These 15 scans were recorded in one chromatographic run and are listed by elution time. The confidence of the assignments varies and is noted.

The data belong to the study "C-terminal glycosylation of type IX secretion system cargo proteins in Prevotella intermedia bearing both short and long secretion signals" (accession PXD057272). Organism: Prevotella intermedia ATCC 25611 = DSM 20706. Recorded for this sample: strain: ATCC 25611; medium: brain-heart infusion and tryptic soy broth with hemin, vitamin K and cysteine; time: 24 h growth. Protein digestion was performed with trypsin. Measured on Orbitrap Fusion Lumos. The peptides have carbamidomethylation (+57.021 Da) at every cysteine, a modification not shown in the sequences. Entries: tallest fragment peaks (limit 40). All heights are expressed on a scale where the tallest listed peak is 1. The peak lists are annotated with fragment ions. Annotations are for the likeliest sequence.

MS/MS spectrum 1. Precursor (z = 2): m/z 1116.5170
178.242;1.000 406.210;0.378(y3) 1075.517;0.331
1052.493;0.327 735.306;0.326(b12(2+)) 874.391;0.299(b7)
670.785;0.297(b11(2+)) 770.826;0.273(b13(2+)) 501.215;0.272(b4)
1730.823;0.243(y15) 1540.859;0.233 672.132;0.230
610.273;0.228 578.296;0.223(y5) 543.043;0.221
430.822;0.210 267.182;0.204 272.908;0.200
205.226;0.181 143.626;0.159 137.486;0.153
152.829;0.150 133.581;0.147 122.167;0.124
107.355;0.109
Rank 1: YEAHHHVSYTDEAITACVK as its M+1 isotope
Assignment confidence: 85%
Formula: C97H143N27O32S
Monoisotopic mass: 2230.0113 Da
Intensity explained: 35%
Neutral mass: 2231.019 Da (M+1 peak)
Residues whose order the peaks leave open: Y1-H4, H5-V7, S8-D11, T15-A16, C17-K19

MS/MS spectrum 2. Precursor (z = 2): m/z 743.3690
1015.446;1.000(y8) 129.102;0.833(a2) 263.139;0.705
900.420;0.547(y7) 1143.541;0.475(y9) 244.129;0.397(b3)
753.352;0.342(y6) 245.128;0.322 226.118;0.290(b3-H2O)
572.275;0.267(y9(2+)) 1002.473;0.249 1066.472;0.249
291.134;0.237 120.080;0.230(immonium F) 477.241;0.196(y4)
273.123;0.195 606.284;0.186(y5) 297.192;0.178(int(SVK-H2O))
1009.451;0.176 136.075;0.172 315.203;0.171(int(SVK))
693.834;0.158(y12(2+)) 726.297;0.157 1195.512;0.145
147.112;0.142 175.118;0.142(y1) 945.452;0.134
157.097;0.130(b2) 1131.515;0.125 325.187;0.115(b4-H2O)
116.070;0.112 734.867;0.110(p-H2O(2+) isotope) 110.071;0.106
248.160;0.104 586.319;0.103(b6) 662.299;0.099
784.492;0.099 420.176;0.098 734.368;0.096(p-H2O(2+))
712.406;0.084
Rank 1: VGSVKDFFESQSR
Assignment confidence: 99%
Formula: C65H100N18O22
Monoisotopic mass: 1484.7260 Da
Intensity explained: 62%
Neutral mass: 1484.723 Da
Residues whose order the peaks leave open: S10-S12

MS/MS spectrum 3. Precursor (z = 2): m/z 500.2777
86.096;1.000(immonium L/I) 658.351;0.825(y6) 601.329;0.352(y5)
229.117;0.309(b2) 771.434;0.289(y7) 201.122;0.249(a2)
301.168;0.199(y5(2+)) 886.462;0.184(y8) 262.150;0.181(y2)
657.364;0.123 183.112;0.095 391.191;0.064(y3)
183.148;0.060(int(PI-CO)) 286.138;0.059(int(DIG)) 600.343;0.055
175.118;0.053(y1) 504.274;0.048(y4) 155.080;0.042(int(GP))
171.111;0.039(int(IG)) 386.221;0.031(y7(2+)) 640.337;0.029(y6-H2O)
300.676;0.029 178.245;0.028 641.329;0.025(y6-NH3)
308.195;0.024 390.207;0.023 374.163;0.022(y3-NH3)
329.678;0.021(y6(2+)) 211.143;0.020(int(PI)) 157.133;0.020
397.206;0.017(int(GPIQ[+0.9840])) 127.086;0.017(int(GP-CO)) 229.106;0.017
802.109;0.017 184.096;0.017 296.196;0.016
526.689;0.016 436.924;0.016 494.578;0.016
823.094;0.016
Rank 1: LDIGPIQ[+0.9840]SR
Assignment confidence: 99%
Formula: C43H74N12O15
Monoisotopic mass: 998.5397 Da
Intensity explained: 89%
Neutral mass: 998.541 Da
Residues whose order the peaks leave open: none

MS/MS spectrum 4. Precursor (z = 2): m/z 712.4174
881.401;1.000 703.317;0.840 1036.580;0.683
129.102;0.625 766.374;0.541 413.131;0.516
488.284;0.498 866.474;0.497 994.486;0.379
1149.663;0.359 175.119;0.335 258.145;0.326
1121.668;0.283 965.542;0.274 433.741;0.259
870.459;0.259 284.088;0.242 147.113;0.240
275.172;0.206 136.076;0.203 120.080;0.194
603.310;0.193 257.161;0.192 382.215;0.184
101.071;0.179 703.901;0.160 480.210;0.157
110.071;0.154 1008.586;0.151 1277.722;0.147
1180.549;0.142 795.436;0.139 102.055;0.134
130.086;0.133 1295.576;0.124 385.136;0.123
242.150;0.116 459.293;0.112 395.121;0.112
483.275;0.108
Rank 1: no confident match
Neutral mass: 1422.820 Da

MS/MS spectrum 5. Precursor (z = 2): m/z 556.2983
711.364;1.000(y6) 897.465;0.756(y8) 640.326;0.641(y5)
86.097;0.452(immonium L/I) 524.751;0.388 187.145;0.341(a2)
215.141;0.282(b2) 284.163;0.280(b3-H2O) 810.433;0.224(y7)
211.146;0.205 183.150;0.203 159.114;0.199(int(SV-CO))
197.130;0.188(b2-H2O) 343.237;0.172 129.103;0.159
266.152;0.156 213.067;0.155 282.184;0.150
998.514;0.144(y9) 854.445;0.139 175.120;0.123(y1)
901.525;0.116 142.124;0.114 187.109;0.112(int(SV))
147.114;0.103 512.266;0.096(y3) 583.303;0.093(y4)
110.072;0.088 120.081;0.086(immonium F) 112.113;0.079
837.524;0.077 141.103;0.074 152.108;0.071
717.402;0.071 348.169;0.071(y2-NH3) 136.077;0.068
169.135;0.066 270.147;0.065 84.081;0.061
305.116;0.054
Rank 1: LTSVAGAFW[+3.9949]R
Assignment confidence: 90%
Formula: C51H78N14O14
Monoisotopic mass: 1110.5822 Da
Intensity explained: 64%
Neutral mass: 1110.582 Da
Residues whose order the peaks leave open: F8-W9

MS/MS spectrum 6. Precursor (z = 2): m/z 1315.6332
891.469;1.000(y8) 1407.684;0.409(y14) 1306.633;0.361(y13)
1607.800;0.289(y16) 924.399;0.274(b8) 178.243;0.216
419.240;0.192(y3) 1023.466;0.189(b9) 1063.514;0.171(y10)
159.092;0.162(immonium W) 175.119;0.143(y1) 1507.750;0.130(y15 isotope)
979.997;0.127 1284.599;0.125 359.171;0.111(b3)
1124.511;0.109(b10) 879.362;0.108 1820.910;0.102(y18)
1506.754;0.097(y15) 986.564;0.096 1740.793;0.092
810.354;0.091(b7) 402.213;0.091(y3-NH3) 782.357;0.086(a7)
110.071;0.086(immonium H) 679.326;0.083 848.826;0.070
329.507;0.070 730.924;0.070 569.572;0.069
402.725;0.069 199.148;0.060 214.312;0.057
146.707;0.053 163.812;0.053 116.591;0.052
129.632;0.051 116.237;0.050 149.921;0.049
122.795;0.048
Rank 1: TAWAQDHNVTVTGSVGN[+0.9840]GTNSLPFR
Assignment confidence: 90%
Formula: C113H172N34O39
Monoisotopic mass: 2629.2521 Da
Intensity explained: 71%
Neutral mass: 2629.252 Da
Residues whose order the peaks leave open: T1-W3, A4-H7, G13-V15, G16-N17, G18-L22, P23-F24

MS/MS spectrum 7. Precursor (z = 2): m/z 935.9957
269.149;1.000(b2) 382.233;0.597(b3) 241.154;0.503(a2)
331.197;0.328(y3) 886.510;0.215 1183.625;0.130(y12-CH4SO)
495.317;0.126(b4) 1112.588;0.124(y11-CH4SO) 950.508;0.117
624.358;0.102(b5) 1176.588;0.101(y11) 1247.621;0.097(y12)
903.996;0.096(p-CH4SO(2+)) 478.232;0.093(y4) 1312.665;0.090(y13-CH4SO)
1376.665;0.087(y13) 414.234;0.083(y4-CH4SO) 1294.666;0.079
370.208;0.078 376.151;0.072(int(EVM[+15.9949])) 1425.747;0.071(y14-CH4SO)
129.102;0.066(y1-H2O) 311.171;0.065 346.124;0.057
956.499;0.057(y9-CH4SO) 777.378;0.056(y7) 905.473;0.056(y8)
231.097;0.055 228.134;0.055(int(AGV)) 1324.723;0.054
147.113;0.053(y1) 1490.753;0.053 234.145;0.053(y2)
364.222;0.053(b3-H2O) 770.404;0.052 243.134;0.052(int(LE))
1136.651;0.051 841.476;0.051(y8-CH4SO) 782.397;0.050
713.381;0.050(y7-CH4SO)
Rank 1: [+26.0157]-ELLLEAGVDKAEVM[+15.9949]PSK
Assignment confidence: 90%
Monoisotopic mass: 1869.9758 Da
Intensity explained: 82%
Neutral mass: 1869.977 Da
Residues whose order the peaks leave open: E1-L2, G7-D9, A11-V13

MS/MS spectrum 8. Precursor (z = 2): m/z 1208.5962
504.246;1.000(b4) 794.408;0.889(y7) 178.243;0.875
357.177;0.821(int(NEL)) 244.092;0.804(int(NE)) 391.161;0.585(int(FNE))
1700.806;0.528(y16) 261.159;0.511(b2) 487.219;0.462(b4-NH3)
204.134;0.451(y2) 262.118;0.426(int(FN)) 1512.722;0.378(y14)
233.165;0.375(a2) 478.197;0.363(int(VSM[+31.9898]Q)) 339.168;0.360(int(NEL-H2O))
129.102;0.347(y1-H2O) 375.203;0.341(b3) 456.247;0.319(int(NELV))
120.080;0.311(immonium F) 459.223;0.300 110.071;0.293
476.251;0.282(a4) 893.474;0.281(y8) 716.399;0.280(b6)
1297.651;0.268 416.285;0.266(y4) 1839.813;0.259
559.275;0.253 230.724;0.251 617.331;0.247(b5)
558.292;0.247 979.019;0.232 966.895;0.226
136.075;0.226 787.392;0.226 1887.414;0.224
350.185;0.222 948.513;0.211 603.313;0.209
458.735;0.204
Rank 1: IFNELVSTNTSSTEVSM[+31.9898]QVIGK
Assignment confidence: 85%
Formula: C102H170N26O39S
Monoisotopic mass: 2415.1839 Da
Intensity explained: 69%
Neutral mass: 2415.178 Da
Residues whose order the peaks leave open: I1-F2, S7-T8, N9-E14, S16-Q18, V19-I20, G21-K22

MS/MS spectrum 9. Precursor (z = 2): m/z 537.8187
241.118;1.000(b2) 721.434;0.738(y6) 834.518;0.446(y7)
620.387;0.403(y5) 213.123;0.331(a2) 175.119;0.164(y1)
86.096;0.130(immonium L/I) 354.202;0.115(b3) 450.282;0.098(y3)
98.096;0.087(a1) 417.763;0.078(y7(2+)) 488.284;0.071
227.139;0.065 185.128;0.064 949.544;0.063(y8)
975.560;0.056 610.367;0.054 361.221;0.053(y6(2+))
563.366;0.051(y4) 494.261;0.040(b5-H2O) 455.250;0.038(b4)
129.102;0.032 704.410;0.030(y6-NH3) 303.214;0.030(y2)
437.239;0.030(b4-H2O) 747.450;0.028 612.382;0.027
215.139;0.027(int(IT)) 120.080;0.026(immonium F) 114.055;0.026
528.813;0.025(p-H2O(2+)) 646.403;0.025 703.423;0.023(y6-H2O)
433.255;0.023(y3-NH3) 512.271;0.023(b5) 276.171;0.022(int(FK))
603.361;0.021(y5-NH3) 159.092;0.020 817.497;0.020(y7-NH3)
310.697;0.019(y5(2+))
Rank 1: [+26.0157]-VDITGIFKR
Assignment confidence: 75%
Neutral mass: 1073.623 Da

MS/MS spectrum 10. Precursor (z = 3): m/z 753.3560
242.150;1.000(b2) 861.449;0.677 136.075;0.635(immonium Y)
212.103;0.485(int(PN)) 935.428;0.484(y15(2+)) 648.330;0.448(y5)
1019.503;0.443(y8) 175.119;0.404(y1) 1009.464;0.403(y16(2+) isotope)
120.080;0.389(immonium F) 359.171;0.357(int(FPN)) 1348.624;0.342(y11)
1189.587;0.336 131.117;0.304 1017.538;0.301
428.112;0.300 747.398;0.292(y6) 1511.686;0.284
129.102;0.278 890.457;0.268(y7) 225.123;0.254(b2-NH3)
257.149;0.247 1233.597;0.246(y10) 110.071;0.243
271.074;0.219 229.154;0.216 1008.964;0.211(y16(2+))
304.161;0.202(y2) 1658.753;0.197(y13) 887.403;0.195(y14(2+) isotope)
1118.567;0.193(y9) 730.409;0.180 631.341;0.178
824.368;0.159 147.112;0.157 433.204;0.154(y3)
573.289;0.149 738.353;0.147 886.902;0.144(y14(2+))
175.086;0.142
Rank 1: IQFPNFYDDVEE[+14.0157]VSKEER
Assignment confidence: 85%
Formula: C101H148N24O35
Monoisotopic mass: 2257.0539 Da
Intensity explained: 63%
Neutral mass: 2257.046 Da
Residues whose order the peaks leave open: I1-Q2, F6-Y7, S14-K15

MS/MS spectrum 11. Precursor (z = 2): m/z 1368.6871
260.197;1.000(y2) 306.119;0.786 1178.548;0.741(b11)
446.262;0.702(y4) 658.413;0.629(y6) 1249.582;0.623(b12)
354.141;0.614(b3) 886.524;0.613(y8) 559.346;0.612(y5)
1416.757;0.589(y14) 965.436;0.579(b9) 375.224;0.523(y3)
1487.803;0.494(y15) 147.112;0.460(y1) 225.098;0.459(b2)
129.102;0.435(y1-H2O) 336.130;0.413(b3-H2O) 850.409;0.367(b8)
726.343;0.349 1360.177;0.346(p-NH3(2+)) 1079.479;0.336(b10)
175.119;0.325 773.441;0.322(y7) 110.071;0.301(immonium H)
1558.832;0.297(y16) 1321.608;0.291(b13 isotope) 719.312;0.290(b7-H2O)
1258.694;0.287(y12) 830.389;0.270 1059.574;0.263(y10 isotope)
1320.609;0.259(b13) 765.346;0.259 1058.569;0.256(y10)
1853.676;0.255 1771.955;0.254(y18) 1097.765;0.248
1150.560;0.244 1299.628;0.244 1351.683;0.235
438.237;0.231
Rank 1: HSEPASQIN[+0.9840]NVAAGTSLGDLDVLADLK
Assignment confidence: 98%
Formula: C116H190N32O44
Monoisotopic mass: 2735.3614 Da
Intensity explained: 79%
Neutral mass: 2735.360 Da
Residues whose order the peaks leave open: H1-S2, P4-I8, G14-T15, S16-L17, G18-D19

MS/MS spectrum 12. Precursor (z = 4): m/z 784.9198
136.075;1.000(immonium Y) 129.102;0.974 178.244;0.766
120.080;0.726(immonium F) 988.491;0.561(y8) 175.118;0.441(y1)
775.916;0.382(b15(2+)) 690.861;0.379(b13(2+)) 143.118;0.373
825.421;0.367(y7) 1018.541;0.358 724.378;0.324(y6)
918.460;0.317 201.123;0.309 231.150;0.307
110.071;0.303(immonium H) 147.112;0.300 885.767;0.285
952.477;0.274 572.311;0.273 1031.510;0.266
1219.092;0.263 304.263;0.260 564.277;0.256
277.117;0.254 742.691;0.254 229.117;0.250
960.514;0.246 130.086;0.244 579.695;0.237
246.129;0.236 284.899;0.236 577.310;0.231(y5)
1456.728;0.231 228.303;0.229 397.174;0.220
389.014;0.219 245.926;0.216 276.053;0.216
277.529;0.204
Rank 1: KTHLTVSGQLEGELGATALGAIYTFGPTFR as its M+1 isotope
Assignment confidence: 60%
Neutral mass: 3135.650 Da (M+1 peak)

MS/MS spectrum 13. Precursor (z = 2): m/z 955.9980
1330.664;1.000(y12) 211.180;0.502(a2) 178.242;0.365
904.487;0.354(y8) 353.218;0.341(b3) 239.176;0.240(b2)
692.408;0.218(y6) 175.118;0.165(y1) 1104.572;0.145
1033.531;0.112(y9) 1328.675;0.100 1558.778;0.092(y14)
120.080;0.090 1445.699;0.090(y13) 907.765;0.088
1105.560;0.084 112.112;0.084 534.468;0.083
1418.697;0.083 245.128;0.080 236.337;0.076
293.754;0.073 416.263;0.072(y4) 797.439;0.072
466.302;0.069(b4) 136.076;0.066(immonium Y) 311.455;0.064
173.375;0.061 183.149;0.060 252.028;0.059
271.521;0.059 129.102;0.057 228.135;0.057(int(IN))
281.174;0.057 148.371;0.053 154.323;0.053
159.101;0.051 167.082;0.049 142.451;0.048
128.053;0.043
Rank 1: [+26.0157]-VINLDPEAEPDIYGAIR
Assignment confidence: 85%
Monoisotopic mass: 1909.9785 Da
Intensity explained: 61%
Neutral mass: 1909.981 Da
Residues whose order the peaks leave open: V1-I2, P6-A8, P10-D11, I12-Y13, G14-I16

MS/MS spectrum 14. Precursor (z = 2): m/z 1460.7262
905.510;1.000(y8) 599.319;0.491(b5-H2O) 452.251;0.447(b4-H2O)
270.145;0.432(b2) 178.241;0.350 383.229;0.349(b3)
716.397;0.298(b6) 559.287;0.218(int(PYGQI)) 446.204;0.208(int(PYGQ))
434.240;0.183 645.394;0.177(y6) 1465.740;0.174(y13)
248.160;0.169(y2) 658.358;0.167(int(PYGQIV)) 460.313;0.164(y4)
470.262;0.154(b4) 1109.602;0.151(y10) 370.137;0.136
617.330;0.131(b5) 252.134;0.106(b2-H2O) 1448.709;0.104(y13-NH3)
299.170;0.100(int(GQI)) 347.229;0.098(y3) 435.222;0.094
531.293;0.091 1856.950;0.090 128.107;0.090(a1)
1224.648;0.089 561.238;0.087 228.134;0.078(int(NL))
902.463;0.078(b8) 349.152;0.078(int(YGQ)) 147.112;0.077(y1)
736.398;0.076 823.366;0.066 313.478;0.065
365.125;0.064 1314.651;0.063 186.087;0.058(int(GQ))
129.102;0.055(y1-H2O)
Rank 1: [+42.0106]-LNLSFVADYQYVNQNGFPYGQIVTK
Assignment confidence: 90%
Formula: C136H198N32O40
Monoisotopic mass: 2919.4443 Da
Intensity explained: 80%
Neutral mass: 2919.438 Da
Residues whose order the peaks leave open: L1-N2, A7-D8, Y9-V12, N13-N15, G16-F17, P18-Y19, G20-Q21

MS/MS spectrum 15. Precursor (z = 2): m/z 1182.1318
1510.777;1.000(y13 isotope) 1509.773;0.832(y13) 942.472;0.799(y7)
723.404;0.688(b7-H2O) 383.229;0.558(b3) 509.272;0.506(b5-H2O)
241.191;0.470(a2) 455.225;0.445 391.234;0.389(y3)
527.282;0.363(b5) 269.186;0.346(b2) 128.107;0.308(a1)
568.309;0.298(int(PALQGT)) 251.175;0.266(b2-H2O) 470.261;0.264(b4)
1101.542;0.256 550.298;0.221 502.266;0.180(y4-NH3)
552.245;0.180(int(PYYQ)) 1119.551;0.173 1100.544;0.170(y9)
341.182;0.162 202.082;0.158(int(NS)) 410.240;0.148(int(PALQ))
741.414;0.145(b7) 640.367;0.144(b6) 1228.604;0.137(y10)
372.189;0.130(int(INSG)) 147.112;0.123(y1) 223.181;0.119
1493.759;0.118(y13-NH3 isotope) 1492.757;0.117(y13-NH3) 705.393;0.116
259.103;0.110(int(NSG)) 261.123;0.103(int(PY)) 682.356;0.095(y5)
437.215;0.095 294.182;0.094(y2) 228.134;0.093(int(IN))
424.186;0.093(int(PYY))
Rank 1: [+42.0106]-IINSGLTIPALQGTPYYQPFK
Assignment confidence: 90%
Formula: C112H171N25O31
Monoisotopic mass: 2362.2573 Da
Intensity explained: 86%
Neutral mass: 2362.249 Da
Residues whose order the peaks leave open: I1-I2, P9-L11, G13-T14, P15-Y16, Y17-Q18